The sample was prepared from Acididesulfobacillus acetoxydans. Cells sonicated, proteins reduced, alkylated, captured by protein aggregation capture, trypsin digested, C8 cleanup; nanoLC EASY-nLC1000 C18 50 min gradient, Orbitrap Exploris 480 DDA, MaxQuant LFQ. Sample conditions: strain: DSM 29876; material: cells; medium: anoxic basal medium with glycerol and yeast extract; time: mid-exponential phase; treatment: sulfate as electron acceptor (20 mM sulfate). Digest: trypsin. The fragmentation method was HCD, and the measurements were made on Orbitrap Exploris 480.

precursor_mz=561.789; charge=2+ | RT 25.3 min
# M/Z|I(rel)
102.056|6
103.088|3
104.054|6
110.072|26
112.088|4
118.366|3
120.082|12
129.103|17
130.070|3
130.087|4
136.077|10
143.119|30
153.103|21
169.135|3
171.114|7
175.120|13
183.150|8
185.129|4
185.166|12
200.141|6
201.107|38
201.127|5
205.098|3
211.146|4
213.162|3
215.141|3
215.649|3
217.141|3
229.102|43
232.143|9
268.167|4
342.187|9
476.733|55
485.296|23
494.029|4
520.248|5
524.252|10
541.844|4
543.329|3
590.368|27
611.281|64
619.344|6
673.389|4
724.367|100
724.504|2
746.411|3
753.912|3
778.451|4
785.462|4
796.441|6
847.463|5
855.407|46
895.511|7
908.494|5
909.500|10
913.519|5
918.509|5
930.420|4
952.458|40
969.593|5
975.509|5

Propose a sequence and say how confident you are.
GIPMISYEGR (0.99)

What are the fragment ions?
imm. E: 102.056
imm. M: 104.054
imm. R-NH3: 112.088
imm. Y: 136.077
a2: 143.119
b2-H2O: 153.103
b2: 171.114
y1: 175.120
internal IP-CO: 183.150
internal PM-CO: 201.107
internal IS: 201.127
internal IP: 211.146
internal PM: 229.102
y2: 232.143
b3: 268.167
internal IPM: 342.187
y8++: 476.733
y4: 524.252
y5: 611.281
y6: 724.367
y7: 855.407
y8: 952.458

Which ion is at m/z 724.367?
You are looking at y6 at m/z 724.367, which corresponds to the last 6 residues (ISYEGR), charge 1+.

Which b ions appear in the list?
b2 and b3.

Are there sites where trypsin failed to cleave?
The peptide contains none.